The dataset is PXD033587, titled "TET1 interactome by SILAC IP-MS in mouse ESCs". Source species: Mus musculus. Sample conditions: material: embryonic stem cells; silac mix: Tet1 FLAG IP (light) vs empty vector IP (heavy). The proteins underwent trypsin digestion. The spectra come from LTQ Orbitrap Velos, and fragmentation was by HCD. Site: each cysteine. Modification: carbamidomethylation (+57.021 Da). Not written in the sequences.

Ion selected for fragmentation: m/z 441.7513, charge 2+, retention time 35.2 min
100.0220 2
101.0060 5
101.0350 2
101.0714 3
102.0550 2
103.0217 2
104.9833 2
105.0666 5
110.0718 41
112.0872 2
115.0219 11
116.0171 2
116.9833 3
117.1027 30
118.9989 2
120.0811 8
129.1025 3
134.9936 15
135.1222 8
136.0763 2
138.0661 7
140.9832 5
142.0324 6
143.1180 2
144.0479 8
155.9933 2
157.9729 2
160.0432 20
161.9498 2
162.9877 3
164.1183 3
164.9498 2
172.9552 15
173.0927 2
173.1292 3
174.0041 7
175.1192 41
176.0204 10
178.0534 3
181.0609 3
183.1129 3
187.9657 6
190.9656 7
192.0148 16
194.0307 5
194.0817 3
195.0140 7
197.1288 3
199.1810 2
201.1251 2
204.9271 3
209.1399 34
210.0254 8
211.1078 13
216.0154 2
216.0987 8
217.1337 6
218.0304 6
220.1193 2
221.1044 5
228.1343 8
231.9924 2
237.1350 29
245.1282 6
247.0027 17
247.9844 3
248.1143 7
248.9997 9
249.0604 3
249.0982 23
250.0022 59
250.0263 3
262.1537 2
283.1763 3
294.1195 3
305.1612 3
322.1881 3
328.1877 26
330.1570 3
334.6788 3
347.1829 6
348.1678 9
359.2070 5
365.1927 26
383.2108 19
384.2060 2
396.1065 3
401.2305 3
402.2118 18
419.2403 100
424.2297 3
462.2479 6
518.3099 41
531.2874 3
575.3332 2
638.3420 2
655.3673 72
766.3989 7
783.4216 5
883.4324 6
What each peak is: 101.0714 [immonium Q] | 110.0718 [immonium H] | 112.0872 [immonium R-NH3] | 120.0811 [immonium F] | 175.1192 [y1] | 197.1288 [internal-VP] | 209.1399 [internal-HV-CO] | 211.1078 [b2-NH3] | 217.1337 [internal-PF-CO] | 228.1343 [b2] | 237.1350 [internal-HV] | 245.1282 [internal-PF] | 305.1612 [y2-NH3] | 322.1881 [y2] | 328.1877 [y5 2+] | 347.1829 [b3-H2O] | 348.1678 [b3-NH3] | 365.1927 [b3] | 401.2305 [y3-H2O] | 402.2118 [y3-NH3] | 419.2403 [y3] | 462.2479 [internal-QHVP] | 518.3099 [y4] | 638.3420 [y5-NH3] | 655.3673 [y5] | 766.3989 [y6-NH3] | 783.4216 [y6]
Rank 1: VQHVPFR
Match probability: 99%
Alternatives: none found
Precursor error: +1.0 ppm; Protein match: Kinesin-like protein KIF20B (Kif20b, Q80WE4); Location: 424-430; Taxon: Mus musculus; Precursor neutral mass: 881.488 Da